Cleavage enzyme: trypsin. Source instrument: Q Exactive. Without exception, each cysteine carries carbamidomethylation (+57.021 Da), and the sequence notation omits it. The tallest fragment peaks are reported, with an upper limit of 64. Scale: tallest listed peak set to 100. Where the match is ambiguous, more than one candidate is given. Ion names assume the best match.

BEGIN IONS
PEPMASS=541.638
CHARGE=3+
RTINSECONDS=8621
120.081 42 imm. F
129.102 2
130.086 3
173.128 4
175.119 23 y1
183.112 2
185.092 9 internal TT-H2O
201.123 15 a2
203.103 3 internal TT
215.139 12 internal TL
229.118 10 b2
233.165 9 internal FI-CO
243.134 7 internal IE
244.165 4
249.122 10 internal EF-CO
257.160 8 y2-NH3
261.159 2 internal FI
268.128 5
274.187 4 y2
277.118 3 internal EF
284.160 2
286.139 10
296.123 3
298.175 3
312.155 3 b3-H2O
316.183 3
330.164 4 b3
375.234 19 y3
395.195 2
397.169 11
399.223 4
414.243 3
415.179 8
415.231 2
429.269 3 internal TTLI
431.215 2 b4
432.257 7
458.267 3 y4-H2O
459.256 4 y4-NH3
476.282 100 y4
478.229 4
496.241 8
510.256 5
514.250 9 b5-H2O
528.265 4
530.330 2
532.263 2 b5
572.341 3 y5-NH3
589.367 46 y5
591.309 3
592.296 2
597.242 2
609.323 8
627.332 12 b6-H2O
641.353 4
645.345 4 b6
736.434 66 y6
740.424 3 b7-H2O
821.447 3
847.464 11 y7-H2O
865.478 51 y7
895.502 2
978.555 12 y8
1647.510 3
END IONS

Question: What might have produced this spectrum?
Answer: VETTTLIEFITTVR (0.99)

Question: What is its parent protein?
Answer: protein-tyrosine-phosphatase (MEDL_67683, A0A8S3VEM1), residues 1007 to 1020 (other genes whose proteins hold it: 1).

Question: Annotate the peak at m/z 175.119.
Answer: m/z 175.119: y1, the last residue (R), charge 1+.

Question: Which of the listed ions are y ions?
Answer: y1, y2, y3, y4, y5, y6, y7 and y8.

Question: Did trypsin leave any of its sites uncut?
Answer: No.